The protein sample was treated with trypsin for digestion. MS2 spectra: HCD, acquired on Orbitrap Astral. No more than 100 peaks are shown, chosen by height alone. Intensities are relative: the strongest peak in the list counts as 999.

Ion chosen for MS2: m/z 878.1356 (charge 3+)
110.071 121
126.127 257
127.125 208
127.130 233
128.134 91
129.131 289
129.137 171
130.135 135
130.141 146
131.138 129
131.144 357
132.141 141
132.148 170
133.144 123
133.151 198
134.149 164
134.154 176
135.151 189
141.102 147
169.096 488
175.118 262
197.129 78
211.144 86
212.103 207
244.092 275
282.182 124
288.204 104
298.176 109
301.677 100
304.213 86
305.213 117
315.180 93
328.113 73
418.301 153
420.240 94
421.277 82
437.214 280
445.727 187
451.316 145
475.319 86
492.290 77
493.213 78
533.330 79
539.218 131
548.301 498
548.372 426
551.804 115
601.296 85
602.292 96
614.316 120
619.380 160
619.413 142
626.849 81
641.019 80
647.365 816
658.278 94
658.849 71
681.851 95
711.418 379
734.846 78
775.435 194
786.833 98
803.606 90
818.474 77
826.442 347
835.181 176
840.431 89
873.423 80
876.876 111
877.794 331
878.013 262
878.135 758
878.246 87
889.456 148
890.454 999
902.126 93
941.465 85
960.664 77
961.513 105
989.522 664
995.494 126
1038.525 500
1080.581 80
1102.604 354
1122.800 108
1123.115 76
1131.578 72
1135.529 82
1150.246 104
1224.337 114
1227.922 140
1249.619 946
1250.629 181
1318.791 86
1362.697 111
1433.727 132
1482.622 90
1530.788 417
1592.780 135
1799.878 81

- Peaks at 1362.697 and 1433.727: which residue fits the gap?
  The gap equals 71.030 and corresponds to alanine (A), which has a residue mass of 71.037.

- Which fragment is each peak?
  126.127 is tag reporter | 127.125 is tag reporter | 127.130 is tag reporter | 128.134 is tag reporter | 129.131 is tag reporter | 129.137 is tag reporter | 130.135 is tag reporter | 130.141 is tag reporter | 131.138 is tag reporter | 131.144 is tag reporter | 132.141 is tag reporter | 132.148 is tag reporter | 133.144 is tag reporter | 133.151 is tag reporter | 134.149 is tag reporter | 134.154 is tag reporter | 135.151 is tag reporter | 141.102 is internal PA-CO | 169.096 is internal PA | 175.118 is y1 | 211.144 is internal LP | 212.103 is internal PN | 244.092 is internal QD | 282.182 is internal LPA | 288.204 is y2 | 305.213 is tag ion | 328.113 is internal PDD | 548.301 is b2 | 619.380 is a3 | 647.365 is b3 | 681.851 is y11^2+ | 711.418 is y5 | 775.435 is b4 | 826.442 is y6 | 873.423 is b5-NH3 | 878.135 is prec^3+ | 890.454 is b5 | 941.465 is y7 | 989.522 is b6 | 1038.525 is y8 | 1102.604 is b7 | 1135.529 is y9-NH3 | 1249.619 is y10 | 1250.629 is y10 iso1 | 1362.697 is y11 | 1433.727 is y12 | 1530.788 is y13

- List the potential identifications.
  [TMTpro]-ENVQDVLPALPNPDDYFLLR
Chance of being right: 0.99

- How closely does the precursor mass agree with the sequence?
  The expected m/z is 878.1362, making the error -0.7 ppm.

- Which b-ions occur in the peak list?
  b2, b3, b4, b5, b6 and b7.